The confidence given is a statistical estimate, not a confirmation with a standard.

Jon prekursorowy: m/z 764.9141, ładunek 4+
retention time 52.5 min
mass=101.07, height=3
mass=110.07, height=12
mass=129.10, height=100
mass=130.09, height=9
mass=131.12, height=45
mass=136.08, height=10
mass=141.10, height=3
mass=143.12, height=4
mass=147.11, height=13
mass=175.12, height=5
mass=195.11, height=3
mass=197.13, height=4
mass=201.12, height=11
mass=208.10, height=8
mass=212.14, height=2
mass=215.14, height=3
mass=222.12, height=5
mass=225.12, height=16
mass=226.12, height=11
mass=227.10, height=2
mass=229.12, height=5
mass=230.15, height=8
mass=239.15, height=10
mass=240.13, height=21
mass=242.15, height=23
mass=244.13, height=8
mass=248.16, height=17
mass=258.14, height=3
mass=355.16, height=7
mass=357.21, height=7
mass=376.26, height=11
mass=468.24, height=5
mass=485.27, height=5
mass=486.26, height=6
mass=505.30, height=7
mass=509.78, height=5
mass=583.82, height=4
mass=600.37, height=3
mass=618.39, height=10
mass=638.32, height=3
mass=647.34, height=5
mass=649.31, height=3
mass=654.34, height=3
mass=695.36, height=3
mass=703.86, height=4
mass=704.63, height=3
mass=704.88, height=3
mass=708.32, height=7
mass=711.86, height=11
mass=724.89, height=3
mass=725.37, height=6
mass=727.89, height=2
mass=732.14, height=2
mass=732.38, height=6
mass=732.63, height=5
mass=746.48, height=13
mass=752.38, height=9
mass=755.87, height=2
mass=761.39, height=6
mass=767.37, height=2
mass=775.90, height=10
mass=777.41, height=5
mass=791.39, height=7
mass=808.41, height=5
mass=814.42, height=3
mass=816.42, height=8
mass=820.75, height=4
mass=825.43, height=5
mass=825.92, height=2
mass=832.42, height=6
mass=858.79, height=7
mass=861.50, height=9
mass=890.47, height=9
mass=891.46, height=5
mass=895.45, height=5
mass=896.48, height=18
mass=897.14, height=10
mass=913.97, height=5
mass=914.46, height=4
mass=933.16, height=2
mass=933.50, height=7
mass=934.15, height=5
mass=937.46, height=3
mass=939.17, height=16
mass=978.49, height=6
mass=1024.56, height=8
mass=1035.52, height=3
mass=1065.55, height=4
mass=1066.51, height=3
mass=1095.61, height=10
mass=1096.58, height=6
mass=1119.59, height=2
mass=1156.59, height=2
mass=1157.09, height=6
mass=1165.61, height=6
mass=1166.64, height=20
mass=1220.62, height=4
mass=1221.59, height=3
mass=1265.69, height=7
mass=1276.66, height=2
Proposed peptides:
  LQKDLEGLSQRHEEKVAAYDKLEKTK [0.99]
Modifications: none
Molecular formula: C133H222N38O44
Calculated monoisotopic mass: 3055.6302 Da
Precursor mass error: -1.0 ppm
Source protein: Myosin-9 (MYH9, P35579)
Precursor neutral mass: 3055.627 Da
Residues the ladder does not order: L1-Q2, K3-D4, L5-E6, G7-E14
Peaks accounted for: 101.07 immonium Q; 110.07 immonium H; 129.10 y(1)-H2O; 130.09 y(1)-NH3; 136.08 immonium Y; 147.11 y(1); 225.12 b(2)-NH3; 230.15 y(2)-H2O; 240.13 internal-GLS-H2O; 242.15 b(2); 248.16 y(2); 258.14 internal-GLS; 357.21 internal-KDL; 376.26 y(3); 468.24 b(4)-NH3; 485.27 b(4); 486.26 internal-KDLE; 505.30 y(4); 583.82 y(10)++; 600.37 y(5)-H2O; 618.39 y(5); 704.63 y(24)++++; 704.88 y(24)++++ iso1; 746.48 y(6); 777.41 y(20)+++; 832.42 b(14)++; 861.50 y(7); 896.48 b(15)++; 939.17 y(24)+++; 1024.56 y(8); 1095.61 y(9); 1157.09 y(20)-NH3++; 1165.61 y(20)++; 1166.64 y(10); 1265.69 y(11); 1276.66 b(22)++

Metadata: Sample source (organism): Homo sapiens. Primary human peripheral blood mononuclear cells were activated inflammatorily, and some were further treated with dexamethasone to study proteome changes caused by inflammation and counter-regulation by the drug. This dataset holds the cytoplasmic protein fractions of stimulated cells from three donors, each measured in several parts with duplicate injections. Experimental condition: material: peripheral blood mononuclear cells; treatment: inflammatory stimulation; extract: cytoplasmic protein fraction; method: Q Exactive, shotgun LC-MS/MS. Digestion of the proteins employed trypsin. Precursors were fragmented using HCD.